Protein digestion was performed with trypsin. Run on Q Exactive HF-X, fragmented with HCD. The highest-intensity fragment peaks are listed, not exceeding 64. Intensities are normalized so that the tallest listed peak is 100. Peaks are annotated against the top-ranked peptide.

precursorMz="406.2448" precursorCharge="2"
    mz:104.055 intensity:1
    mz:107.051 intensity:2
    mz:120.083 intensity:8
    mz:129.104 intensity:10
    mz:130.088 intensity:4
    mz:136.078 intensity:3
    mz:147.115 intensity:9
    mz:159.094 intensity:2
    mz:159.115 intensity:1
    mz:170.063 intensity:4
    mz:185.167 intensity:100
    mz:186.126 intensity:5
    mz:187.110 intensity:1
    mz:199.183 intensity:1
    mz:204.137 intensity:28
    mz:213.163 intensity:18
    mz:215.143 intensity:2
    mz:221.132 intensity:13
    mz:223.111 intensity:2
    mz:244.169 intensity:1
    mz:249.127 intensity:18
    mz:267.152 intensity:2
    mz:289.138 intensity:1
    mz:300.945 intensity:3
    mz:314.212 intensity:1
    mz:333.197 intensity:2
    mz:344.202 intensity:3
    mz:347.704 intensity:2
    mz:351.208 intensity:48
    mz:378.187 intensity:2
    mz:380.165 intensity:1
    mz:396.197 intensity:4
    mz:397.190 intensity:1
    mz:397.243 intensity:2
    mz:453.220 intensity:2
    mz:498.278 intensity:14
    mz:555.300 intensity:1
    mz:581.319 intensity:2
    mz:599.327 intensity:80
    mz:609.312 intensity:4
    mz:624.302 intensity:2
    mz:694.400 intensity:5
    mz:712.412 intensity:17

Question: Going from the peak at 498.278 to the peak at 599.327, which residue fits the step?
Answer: For a gap of 101.049, the match is threonine (T), with residue mass 101.048.

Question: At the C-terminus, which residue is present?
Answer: K = lysine.

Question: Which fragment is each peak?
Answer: imm F 120.08, y1-18 129.10, y1-17 130.09, y1 147.12, a2 185.17, y2-18 186.13, y2-17 187.11, y2 204.14, b2 213.16, int IT 215.14, int TF-28 221.13, int TF 249.13, b3 314.21, y3-18 333.20, y6-18^2 347.70, y3 351.21, int TFF-18 378.19, int TFF 396.20, prec-18^2 397.24, int TFFG 453.22, y4 498.28, y5-18 581.32, y5 599.33, y6-18 694.40, y6 712.41

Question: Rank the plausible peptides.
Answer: VITFFGK (prob. 99%)